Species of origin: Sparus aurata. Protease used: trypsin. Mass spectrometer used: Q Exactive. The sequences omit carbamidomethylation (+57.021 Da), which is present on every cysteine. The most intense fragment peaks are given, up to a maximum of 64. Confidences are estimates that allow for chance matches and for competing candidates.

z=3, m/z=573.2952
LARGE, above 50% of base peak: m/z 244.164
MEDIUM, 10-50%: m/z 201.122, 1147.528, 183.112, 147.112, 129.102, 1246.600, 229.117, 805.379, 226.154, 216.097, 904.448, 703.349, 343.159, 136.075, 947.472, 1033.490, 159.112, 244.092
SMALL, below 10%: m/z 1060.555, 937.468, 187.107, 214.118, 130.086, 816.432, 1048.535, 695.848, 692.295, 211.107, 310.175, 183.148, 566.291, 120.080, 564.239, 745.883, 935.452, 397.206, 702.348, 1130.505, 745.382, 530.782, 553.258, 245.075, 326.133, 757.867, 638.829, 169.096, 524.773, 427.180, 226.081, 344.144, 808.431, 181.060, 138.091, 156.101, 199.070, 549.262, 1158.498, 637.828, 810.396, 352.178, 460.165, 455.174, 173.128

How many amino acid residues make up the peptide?
It contains 14 residues.

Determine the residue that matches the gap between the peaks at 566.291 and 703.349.
The gap is 137.058, which matches histidine (H), residue mass 137.059.

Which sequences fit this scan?
VSQEDVLMLHQQYK 90%

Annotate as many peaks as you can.
147.112 is y1+ +K; 310.175 is y2+ +Y; 566.291 is y4+ +QQ; 703.349 is y5+ +H; 352.178 is y5++; 816.432 is y6+ +L; 947.472 is y7+ +M; 1060.555 is y8+ +L; 530.782 is y8++; 637.828 is y10++ +DV; 702.348 is y11++ +E; 187.107 is b2+ +VS; 129.102 is y1-H2O+; 130.086 is y1-NH3+; 211.107 is y3-NH3++; 549.262 is y4-NH3+; 757.867 is y12-NH3++; 169.096 is b2-H2O+; 427.180 is b4-NH3+; 159.112 is a2+; 326.133 is int(EDV-H2O); 344.144 is int(EDV); 460.165 is int(SQED); 136.075 is imm. Y

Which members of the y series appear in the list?
y1, y2, y4, y5, y6, y7, y8, y10 and y11.

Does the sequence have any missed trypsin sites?
Count: 0.